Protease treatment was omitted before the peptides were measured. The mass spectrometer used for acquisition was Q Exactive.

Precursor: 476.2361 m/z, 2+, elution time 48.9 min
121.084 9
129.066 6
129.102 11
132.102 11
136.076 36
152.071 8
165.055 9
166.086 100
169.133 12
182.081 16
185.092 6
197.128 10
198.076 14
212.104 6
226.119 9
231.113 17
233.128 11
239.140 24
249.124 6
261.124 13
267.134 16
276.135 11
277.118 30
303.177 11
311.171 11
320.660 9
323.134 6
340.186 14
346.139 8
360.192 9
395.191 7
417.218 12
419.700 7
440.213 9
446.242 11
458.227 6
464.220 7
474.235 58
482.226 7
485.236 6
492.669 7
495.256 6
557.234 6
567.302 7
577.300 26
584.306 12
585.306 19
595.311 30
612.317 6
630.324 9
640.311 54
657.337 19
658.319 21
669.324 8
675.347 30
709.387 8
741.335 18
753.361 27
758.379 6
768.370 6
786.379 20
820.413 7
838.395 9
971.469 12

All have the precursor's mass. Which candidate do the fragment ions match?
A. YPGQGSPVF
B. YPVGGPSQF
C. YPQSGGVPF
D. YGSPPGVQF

YPVGGPSQF, listed as B. b and y ions matched to peaks: 3 for A, 7 for B, 3 for C and 3 for D.

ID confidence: 95%
Peak assignments:
y1 166.086
b2 261.124
b3 360.192
b4 417.218
b5 474.235
b7 658.319
b8 786.379
y2-H2O 276.135
y2-NH3 277.118
b7-H2O 640.311
b8-H2O 768.370
a2 233.128
a5 446.242
a7 630.324
a8 758.379
int(GGP) 212.104
int(PVGG) 311.171
int(PVGGPS) 495.256
imm. Y 136.076